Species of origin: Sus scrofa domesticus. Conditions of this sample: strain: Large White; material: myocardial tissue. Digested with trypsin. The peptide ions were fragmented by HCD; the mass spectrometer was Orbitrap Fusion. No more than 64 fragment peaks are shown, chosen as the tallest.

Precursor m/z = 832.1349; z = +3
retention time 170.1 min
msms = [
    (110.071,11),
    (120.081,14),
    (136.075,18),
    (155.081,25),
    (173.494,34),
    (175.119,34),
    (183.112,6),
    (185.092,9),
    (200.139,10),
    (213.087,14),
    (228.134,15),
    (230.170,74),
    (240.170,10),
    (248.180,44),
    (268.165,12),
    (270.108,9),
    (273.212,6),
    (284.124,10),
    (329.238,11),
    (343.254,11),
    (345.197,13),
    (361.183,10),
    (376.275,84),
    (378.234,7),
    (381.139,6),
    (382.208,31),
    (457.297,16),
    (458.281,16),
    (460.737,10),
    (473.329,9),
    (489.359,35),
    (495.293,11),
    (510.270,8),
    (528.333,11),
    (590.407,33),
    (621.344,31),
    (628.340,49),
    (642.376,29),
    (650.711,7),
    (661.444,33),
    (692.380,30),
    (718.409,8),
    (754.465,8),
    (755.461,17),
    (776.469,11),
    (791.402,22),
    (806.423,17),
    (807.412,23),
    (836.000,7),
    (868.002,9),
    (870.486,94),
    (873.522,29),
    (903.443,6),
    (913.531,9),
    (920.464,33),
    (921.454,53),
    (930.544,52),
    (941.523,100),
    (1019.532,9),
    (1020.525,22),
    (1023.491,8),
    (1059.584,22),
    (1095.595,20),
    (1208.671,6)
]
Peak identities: 376.275 = y1; 489.359 = y2; 590.407 = y3; 661.444 = y4; 776.469 = y5; 873.522 = y6; 930.544 = y7; 1059.584 = y8; 329.238 = b1; 457.297 = b2; 528.333 = b3; 642.376 = b4; 755.461 = b5; 870.486 = b6; 941.523 = b7; 1095.595 = b9; 1208.671 = b10; 913.531 = a7; 155.081 = PG internal; 185.092 = PD-28 internal; 200.139 = NL-28 internal; 213.087 = PD internal; 228.134 = NL internal; 268.165 = PGI internal; 270.108 = GPD internal; 284.124 = DAP internal; 382.208 = PGIN internal; 495.293 = PGINL internal; 230.170 = tag ion
Peptide: [TMT6plex]-VQANLDAPGINLEGPDATIK[TMT6plex]
Certainty: 0.99
Modifications: a TMT 6/10/11-plex tag on the N-terminus and a TMT 6/10/11-plex tag on K20 | Molecular formula: C104[13C]8H186N26[15N]2O35 | Calculated monoisotopic mass: 2493.3844 Da | Precursor error: -0.6 ppm | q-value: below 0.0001 | Precursor neutral mass: 2493.383 Da